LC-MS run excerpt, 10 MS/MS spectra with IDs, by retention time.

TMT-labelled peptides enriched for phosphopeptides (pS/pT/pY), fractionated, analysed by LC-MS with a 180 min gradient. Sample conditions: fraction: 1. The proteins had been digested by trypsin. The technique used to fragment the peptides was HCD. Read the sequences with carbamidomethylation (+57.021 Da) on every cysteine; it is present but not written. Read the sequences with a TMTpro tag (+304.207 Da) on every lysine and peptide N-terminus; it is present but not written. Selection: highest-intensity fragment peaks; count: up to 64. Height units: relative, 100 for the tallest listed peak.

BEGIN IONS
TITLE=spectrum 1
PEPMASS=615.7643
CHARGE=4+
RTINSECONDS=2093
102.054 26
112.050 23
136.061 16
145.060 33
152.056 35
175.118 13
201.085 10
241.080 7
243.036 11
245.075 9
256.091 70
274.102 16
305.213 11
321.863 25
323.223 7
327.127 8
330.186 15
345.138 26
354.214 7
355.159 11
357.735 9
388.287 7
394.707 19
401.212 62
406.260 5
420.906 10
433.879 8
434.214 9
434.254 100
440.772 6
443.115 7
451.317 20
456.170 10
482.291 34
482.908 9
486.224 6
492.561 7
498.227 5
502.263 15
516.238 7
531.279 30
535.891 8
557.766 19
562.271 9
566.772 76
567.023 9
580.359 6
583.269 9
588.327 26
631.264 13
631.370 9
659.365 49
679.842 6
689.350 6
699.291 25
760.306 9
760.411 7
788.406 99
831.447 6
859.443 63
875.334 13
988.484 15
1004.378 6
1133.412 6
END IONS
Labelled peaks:
  175.118 y1
  401.212 y3
  516.238 y4
  631.264 y5
  760.306 y6
  875.334 y7
  1004.378 y8
  1133.412 y9
  357.735 b3++
  406.260 b4++
  486.224 b9+++
  498.227 y4-H2O
  440.772 b5-H3PO4++
  531.279 b6-H3PO4++
  679.842 b9-H3PO4++
  102.054 imm(E)
  305.213 tag ion
Candidate sequences:
- RPRPS[+79.9663]T[+79.9663]PAEEDEDDPER	98%
Modifications: phosphorylation on S5 and phosphorylation on T6

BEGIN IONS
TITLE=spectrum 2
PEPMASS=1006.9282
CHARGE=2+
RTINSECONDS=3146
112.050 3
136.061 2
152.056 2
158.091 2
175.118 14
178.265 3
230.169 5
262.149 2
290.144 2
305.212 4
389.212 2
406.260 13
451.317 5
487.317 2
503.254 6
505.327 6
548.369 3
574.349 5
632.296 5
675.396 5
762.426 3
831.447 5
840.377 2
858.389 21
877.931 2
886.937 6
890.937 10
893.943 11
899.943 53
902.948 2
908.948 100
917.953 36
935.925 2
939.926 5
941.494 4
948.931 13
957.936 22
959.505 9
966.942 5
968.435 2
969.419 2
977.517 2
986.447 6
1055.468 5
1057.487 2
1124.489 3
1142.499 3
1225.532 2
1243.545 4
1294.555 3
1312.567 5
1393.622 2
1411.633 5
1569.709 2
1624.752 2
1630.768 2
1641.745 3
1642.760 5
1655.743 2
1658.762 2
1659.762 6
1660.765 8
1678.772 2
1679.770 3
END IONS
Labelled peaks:
  175.118 y1
  290.144 y2
  389.212 y3
  503.254 y4
  632.296 y5
  858.389 y7
  986.447 y8
  406.260 b1
  505.327 b2
  158.091 y1-NH3
  840.377 y7-H2O
  968.435 y8-H2O
  969.419 y8-NH3
  1055.468 y9-H3PO4
  1142.499 y10-H3PO4
  1243.545 y11-H3PO4
  487.317 b2-H2O
  574.349 b3-H3PO4
  675.396 b4-H3PO4
  762.426 b5-H3PO4
  1057.487 b7-H3PO4
  957.936 p-H3PO4++
  305.212 tag ion
Candidate sequences:
- TVS[+79.9663]TSS[+79.9663]QPEENVDR	98%
Modifications: phosphorylation on S3 and phosphorylation on S6

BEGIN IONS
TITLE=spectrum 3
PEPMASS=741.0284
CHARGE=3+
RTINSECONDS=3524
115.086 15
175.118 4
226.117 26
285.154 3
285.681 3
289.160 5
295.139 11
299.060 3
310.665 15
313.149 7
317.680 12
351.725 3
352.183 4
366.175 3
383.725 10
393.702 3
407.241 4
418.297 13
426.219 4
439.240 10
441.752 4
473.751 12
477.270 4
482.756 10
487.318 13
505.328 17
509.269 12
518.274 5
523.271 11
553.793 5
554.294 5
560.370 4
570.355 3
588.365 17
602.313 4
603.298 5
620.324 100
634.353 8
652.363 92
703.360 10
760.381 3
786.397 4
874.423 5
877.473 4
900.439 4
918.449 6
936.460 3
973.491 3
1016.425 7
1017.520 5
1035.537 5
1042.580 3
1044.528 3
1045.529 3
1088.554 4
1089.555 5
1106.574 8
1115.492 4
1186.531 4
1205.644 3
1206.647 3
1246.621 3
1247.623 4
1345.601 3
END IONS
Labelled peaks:
  175.118 y1
  289.160 y2
  426.219 y3
  523.271 y4
  620.324 y5
  310.665 y5++
  1016.425 y8
  1115.492 y9
  1186.531 y10
  418.297 b1
  505.328 b2
  652.363 b3
  877.473 b5
  1035.537 b7
  1106.574 b8
  1205.644 b9
  603.298 y5-NH3
  703.360 y6-H3PO4
  352.183 y6-H3PO4++
  918.449 y8-H3PO4
  1246.621 y12-H3PO4
  487.318 b2-H2O
  588.365 b3-CH4SO
  634.353 b3-H2O
  1042.580 b8-CH4SO
  1089.555 b8-NH3
  226.117 internal PQ
  285.154 internal AVN
  295.139 internal PQS-H2O
  313.149 internal PQS
  554.294 internal PQSAAV
  1206.647 b9 isotope
  1247.623 y12-H3PO4 isotope
Candidate sequences:
- LSM[+15.9949]PQSAAVNTT[+79.9663]PPHNR	99%
Modifications: oxidation on M3 and phosphorylation on T12

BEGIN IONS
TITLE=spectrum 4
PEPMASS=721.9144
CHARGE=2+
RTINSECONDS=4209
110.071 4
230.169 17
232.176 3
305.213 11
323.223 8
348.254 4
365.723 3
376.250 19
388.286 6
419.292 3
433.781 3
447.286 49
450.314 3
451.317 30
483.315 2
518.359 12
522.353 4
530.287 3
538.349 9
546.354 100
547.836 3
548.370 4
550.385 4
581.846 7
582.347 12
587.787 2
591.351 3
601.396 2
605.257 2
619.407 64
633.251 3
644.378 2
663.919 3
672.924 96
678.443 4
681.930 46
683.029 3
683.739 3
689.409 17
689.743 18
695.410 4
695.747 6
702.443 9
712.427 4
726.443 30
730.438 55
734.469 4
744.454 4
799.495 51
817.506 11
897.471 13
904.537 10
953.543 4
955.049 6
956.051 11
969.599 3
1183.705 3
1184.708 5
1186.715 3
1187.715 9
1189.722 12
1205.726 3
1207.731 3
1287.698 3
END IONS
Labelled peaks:
  451.317 y1
  522.353 y2
  619.407 y3
  897.471 y5
  376.250 b1
  447.286 b2
  546.354 b3
  601.396 y3-H2O
  702.443 y4-H3PO4
  799.495 y5-H3PO4
  969.599 y7-H3PO4
  726.443 b5-H3PO4
  348.254 a1
  419.292 a2
  518.359 a3
  672.924 p-H3PO4++
  305.213 tag ion
Candidate sequences:
- AAVPT[+79.9663]PAK	99%
Modifications: phosphorylation on T5

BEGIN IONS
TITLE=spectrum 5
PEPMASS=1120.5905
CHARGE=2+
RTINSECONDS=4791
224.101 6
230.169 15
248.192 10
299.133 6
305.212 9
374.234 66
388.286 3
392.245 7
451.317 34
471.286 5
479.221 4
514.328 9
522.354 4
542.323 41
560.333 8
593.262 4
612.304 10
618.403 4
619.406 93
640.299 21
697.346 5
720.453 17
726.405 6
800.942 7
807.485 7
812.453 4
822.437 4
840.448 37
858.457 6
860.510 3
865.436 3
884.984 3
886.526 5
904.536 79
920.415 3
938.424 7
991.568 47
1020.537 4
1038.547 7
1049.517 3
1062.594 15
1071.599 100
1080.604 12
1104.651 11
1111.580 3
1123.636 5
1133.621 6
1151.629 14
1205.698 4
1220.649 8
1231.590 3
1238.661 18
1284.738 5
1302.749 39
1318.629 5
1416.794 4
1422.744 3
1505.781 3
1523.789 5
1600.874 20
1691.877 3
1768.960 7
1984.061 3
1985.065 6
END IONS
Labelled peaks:
  451.317 y1
  522.354 y2
  619.406 y3
  720.453 y4
  807.485 y5
  904.536 y6
  991.568 y7
  1104.651 y8
  1205.698 y9
  1302.749 y10
  1416.794 y11
  1600.874 y13
  800.942 y13++
  1768.960 y15
  884.984 y15++
  640.299 b3
  938.424 b6
  886.526 y6-H2O
  1284.738 y10-H2O
  471.286 b2-H3PO4
  542.323 b3-H3PO4
  726.405 b5-H3PO4
  840.448 b6-H3PO4
  920.415 b6-H2O
  1038.547 b8-H3PO4
  1151.629 b9-H3PO4
  1231.590 b9-H2O
  1238.661 b10-H3PO4
  1318.629 b10-H2O
  1422.744 b12-H3PO4
  1523.789 b13-H3PO4
  1691.877 b15-H3PO4
  612.304 a3
  1071.599 p-H3PO4++
  1111.580 p-H2O++
  299.133 internal PSN
  305.212 tag ion
Candidate sequences:
- S[+79.9663]PAPSNPTLSPSTPAK	99%
Modifications: phosphorylation on S1

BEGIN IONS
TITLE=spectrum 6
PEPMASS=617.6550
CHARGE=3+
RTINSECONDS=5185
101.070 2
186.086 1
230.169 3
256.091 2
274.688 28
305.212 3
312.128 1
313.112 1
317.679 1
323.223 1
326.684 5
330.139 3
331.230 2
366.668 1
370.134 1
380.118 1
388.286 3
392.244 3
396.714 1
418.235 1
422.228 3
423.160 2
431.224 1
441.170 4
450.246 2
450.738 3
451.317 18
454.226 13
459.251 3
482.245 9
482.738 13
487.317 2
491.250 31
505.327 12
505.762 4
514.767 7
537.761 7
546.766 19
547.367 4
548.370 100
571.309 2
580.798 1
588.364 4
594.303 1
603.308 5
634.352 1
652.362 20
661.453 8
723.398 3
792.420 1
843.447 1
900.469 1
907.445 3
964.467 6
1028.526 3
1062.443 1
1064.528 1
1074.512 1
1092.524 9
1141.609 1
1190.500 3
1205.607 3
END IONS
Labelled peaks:
  451.317 y1
  548.370 y2
  274.688 y2++
  661.453 y3
  331.230 y3++
  392.244 b1
  505.327 b2
  652.362 b3
  723.398 b4
  1062.443 b7
  1190.500 b8
  487.317 b2-H2O
  588.364 b3-CH4SO
  634.352 b3-H2O
  792.420 b5-H3PO4
  907.445 b6-H3PO4
  964.467 b7-H3PO4
  1092.524 b8-H3PO4
  1205.607 b9-H3PO4
  186.086 internal GQ
  101.070 imm(Q)
  305.212 tag ion
Candidate sequences:
- SLM[+15.9949]AS[+79.9663]DGQLPK	99%
Modifications: oxidation on M3 and phosphorylation on S5

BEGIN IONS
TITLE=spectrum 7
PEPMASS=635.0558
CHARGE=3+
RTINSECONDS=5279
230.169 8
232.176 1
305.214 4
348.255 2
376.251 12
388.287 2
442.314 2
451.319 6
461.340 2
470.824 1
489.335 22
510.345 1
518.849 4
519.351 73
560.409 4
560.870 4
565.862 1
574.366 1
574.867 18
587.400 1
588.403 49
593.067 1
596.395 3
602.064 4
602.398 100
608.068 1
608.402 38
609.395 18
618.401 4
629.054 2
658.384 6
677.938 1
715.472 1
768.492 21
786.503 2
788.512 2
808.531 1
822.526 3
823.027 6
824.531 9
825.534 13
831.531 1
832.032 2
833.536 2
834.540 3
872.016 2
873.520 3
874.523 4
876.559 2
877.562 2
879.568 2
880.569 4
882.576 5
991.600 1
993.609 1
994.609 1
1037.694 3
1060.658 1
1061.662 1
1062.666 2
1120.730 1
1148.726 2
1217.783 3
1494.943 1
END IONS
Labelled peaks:
  451.319 y1
  442.314 y2++
  470.824 y3++
  1037.694 y4
  519.351 y4++
  658.384 y6++
  376.251 b1
  489.335 b2
  588.403 b3
  1120.730 y5-H3PO4
  560.870 y5-H3PO4++
  1217.783 y6-H3PO4
  609.395 y6-H3PO4++
  715.472 y8-H3PO4++
  768.492 b5-H3PO4
  677.938 b8-H3PO4++
  348.255 a1
  461.340 a2
  560.409 a3
  602.398 p-H3PO4+++
  629.054 p-H2O+++
  305.214 tag ion
Candidate sequences:
- ALVPT[+79.9663]PGKK	99%
Modifications: phosphorylation on T5

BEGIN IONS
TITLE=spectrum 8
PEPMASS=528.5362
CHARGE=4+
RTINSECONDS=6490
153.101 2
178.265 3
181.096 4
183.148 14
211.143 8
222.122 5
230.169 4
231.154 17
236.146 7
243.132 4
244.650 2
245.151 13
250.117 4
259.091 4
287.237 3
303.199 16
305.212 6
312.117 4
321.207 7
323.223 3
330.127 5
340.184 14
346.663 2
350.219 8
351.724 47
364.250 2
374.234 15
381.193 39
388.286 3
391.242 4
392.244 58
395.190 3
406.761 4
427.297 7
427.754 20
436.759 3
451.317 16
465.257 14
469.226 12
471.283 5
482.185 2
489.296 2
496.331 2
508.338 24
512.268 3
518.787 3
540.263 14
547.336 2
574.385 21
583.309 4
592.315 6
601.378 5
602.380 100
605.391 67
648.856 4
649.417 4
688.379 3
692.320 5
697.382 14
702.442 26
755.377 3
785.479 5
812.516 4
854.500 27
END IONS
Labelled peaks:
  451.317 y1
  508.338 y2
  605.391 y3
  303.199 y3++
  702.442 y4
  351.724 y4++
  755.377 y11++
  392.244 b1
  489.296 b2
  602.380 b3
  812.516 b5
  785.479 y5-H3PO4
  436.759 y6-H3PO4++
  471.283 b2-H2O
  364.250 a1
  574.385 a3
  183.148 internal PL-CO
  211.143 internal PL
  243.132 internal LE
  259.091 internal EE
  312.117 internal EEA-H2O
  330.127 internal EEA
  340.184 internal PLE
  469.226 internal PLEE
  540.263 internal PLEEA
  305.212 tag ion
Candidate sequences:
- SPLPLEEAST[+79.9663]PPGK	85%
- SPLPLEEAS[+79.9663]TPPGK	15%
Localization is not certain.
Modifications: phosphorylation on T10
Cleavage: one end was not made by the enzyme

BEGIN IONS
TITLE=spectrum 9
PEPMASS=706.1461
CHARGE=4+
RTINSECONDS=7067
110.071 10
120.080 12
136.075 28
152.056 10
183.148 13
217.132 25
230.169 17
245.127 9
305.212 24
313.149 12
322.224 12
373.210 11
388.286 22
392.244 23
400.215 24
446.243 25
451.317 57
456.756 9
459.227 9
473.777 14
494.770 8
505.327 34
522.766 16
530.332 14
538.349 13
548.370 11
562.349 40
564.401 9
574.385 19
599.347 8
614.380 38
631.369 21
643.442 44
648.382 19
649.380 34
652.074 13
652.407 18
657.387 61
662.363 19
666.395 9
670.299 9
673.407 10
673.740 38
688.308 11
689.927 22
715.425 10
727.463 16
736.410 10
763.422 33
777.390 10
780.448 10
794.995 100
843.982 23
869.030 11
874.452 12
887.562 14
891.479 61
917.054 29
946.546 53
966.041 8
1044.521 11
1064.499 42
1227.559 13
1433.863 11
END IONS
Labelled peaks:
  451.317 y1
  538.349 y2
  1044.521 y6
  522.766 y6++
  843.982 y9++
  966.041 y11++
  392.244 b1
  505.327 b2
  562.349 b3
  649.380 b4
  763.422 b5
  891.479 b6
  736.410 y4-H3PO4
  946.546 y6-H3PO4
  473.777 y6-H3PO4++
  689.927 y7-H3PO4++
  794.995 y9-H3PO4++
  917.054 y11-H3PO4++
  631.369 b4-H2O
  874.452 b6-NH3
  217.132 internal PF-CO
  245.127 internal PF
  643.442 internal PIK
  887.562 internal PFPIK
  120.080 imm(F)
  305.212 tag ion
Candidate sequences:
- SIGSNQPFPIKPLS[+79.9663]ESK	95%
Modifications: phosphorylation on S14

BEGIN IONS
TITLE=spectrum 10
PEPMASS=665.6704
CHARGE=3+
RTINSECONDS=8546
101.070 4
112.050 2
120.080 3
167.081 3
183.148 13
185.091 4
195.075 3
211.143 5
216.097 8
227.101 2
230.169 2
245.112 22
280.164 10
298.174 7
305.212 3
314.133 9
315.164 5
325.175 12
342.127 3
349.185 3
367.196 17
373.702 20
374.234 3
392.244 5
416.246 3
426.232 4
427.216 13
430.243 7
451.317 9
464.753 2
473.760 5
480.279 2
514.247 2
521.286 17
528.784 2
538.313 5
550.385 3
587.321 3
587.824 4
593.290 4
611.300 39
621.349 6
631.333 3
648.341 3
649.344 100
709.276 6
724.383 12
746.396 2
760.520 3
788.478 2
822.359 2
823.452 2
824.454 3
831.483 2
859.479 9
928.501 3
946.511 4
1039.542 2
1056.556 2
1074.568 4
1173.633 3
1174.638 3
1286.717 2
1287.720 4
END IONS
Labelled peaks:
  245.112 y2
  709.276 y6
  822.359 y7
  392.244 b1
  521.286 b2
  649.344 b3
  746.396 b4
  859.479 b5
  946.511 b6
  1074.568 b7
  1173.633 b8
  1286.717 b9
  227.101 y2-H2O
  314.133 y3-H3PO4
  427.216 y4-H3PO4
  514.247 y5-H3PO4
  611.300 y6-H3PO4
  724.383 y7-H3PO4
  823.452 y8-H3PO4
  631.333 b3-H2O
  928.501 b6-H2O
  1056.556 b7-H2O
  621.349 a3
  831.483 a5
  167.081 internal PS-H2O
  183.148 internal PL-CO
  185.091 internal PS
  211.143 internal PL
  216.097 internal SQ
  280.164 internal PLS-H2O
  298.174 internal PLS
  315.164 internal SQV
  426.232 internal QPLS
  101.070 imm(Q)
  305.212 tag ion
  1174.638 b8 isotope
Candidate sequences:
- SEQPLSQVLPSLS[+79.9663]PE	95%
Modifications: phosphorylation on S13
Cleavage: one end was not made by the enzyme